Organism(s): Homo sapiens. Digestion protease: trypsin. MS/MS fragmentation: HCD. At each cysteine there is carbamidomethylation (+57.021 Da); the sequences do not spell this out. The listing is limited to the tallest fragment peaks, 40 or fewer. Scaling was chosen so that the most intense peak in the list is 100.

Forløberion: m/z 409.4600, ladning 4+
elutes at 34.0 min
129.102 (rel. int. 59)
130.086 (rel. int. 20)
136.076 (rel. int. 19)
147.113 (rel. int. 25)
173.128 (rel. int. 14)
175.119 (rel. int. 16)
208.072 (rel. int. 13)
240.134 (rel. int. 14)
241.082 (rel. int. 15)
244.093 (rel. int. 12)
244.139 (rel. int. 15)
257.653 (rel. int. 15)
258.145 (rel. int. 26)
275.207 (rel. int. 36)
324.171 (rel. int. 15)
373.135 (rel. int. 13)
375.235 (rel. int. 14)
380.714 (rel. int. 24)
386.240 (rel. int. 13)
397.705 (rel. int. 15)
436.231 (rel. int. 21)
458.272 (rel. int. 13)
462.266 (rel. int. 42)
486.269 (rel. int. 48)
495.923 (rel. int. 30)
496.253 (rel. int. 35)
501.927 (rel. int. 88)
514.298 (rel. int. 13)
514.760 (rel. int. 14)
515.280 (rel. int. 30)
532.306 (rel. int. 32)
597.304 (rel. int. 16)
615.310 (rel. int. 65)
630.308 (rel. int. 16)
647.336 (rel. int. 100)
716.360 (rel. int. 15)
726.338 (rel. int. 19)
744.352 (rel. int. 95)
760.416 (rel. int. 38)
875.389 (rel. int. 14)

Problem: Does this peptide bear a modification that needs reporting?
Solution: Negative.

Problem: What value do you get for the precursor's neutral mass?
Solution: The calculation (m/z − 1.00728) × 4 returns 1633.811 Da.

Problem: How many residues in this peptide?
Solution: It contains 13 residues.

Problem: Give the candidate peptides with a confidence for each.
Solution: {"MSRLEEELDQEKK": "90%"}

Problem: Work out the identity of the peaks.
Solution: y1 (147.11), y2 (275.21), y4 (532.31), y5 (647.34), y5^2 (324.17), y6 (760.42), y6^2 (380.71), y12^3 (501.93), b7 (875.39), y1-H2O (129.10), y1-NH3 (130.09), y3-H2O (386.24), y4-H2O (514.30), y4-NH3 (515.28), y4-H2O^2 (257.65), y4-NH3^2 (258.15), y5-NH3 (630.31), y7-H2O^2 (436.23), int. DQ (244.09), int. SR (244.14), int. DQE (373.14), int. SRLE (486.27)

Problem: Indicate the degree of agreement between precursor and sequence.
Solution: Calc. m/z 409.4568, error +7.8 ppm.